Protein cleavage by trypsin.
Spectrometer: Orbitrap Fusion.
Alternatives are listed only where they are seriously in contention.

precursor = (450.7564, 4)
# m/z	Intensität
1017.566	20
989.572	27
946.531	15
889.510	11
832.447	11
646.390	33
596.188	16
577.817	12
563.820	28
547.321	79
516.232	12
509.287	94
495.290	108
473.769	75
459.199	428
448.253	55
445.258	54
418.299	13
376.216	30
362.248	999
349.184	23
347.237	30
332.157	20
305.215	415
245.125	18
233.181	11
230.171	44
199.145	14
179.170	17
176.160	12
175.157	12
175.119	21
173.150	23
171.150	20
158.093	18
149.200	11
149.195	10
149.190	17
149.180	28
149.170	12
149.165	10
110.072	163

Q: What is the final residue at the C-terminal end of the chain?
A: The residue is arginine (R).

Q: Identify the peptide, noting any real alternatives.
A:
#1 [TMTpro]-RLAEDGAHVVVSSR | secure

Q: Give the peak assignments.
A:
110.072 → H immonium
158.093 → y1-NH3
175.119 → y1
245.125 → y2-NH3
305.215 → intact tag
332.157 → y3-NH3
349.184 → y3
445.258 → b5²⁺
448.253 → y4
473.769 → b6²⁺
509.287 → b7²⁺
547.321 → y5
577.817 → b8²⁺
646.390 → y6
889.510 → b5
946.531 → b6
989.572 → a7
1017.566 → b7

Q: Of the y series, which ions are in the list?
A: y1, y3, y4, y5 and y6.

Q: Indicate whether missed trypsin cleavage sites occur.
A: Missed cleavage count: 1; located after R1.

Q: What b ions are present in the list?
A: b5, b6, b7 and b8.